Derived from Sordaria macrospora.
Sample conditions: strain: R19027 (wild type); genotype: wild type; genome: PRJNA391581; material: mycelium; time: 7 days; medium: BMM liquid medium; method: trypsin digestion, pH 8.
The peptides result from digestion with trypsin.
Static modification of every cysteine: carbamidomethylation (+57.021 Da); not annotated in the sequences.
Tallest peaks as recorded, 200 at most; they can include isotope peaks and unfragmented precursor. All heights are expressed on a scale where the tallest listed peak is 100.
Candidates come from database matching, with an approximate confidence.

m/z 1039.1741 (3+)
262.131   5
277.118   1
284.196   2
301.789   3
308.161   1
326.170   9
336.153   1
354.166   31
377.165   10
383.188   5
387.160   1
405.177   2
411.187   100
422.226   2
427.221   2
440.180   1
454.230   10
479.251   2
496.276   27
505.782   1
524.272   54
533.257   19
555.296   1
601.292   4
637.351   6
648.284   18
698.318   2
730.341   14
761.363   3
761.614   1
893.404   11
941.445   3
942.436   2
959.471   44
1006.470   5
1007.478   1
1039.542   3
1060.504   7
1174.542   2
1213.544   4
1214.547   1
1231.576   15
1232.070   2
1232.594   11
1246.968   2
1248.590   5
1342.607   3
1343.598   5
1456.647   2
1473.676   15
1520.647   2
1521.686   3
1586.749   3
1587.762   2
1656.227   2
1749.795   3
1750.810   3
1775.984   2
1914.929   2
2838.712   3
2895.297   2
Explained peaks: 377.165 [y3 +DDK], 533.257 [y5 +GV], 648.284 [y6 +D], 761.363 [y7 +I], 959.471 [y9 +PT], 1060.504 [y10 +T], 1174.542 [y11 +N], 1231.576 [y12 +G], 1473.676 [y14 +NQ], 1586.749 [y15 +L], 1749.795 [y16 +Y], 354.166 [b3 +[Gln->pyro-Glu]-QEL], 411.187 [b4 +G], 524.272 [b5 +L], 637.351 [b6 +L], 941.445 [y9-H2O], 942.436 [y9-NH3], 1213.544 [y12-H2O], 1342.607 [y13-NH3], 1456.647 [y14-NH3], 336.153 [b3-H2O], 326.170 [a3], 383.188 [a4], 496.276 [a5], 277.118 [FE internal], 284.196 [LGL internal], 405.177 [EQF internal], 440.180 [FEY internal], 454.230 [PVEQ internal], 601.292 [PVEQF internal], 730.341 [PVEQFE internal], 1214.547 [y12-H2O 13C], 1587.762 [y15 13C], 1750.810 [y16 13C]
Candidates: {"[Gln->pyro-Glu]-QELGLLPVEQFEYLNQGNTPTIDGVDDK": "firm, 99%"}
Formula: C138H211N33O49
Monoisotopic mass: 3114.5033 Da
Explained intensity: 84%
Bond coverage: 15 of 27
Stretches of unproven order: Q1-L3, P7-E12, N15-Q16, P20-T21, G24-V25, D26-K28